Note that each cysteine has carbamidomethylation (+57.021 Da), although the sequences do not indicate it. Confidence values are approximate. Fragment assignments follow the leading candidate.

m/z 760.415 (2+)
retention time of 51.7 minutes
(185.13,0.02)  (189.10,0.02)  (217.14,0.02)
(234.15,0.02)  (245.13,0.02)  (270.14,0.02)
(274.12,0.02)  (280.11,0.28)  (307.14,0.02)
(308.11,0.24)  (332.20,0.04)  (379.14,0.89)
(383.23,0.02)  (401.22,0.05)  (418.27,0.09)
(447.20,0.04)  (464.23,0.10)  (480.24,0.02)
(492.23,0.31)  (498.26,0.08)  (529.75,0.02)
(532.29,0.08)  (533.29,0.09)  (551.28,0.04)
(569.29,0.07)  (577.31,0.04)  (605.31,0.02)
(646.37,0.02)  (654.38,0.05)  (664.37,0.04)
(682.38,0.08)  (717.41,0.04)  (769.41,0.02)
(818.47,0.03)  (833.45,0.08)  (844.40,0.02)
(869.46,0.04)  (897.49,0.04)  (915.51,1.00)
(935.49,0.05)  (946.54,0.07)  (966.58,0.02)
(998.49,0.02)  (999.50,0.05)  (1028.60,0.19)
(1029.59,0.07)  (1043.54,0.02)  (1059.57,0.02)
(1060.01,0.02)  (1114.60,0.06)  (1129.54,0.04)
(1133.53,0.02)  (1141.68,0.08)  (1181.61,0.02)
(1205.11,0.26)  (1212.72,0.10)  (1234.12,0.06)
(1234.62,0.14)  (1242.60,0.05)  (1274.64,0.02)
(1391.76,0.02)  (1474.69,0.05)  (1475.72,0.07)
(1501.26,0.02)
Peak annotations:
234.15	y2 +SK
418.27	y4 +AL
533.29	y5 +D
646.37	y6 +L
717.41	y7 +A
818.47	y8 +T
915.51	y9 +P
1028.60	y10 +I
1141.68	y11 +L
1212.72	y12 +A
308.11	b2 +CF
379.14	b3 +A
492.23	b4 +L
605.31	b5 +I
401.22	y8-NH3^2+
897.49	y9-H2O
280.11	a2
464.23	a4
577.31	a5
185.13	int. AL
270.14	int. PTA
332.20	int. FAL
383.23	int. IPTA
498.26	int. PTALD
569.29	int. PTALDA
Rank 1: CFALIPTALDALSK
Estimated probability: 70%
Competing matches: CFALLPTALDALSK (prob. 30%)

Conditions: Sample source (organism): Homo sapiens. Human cell lysate tryptic digest; online SCX (homemade column, salt steps 5–500 mM plus flow-through) to trap to 50 cm EASY-Spray C18 RP UHPLC, or 1D RP gradients 45–600 min; Q Exactive DDA. Tandem mass spectra were obtained by HCD.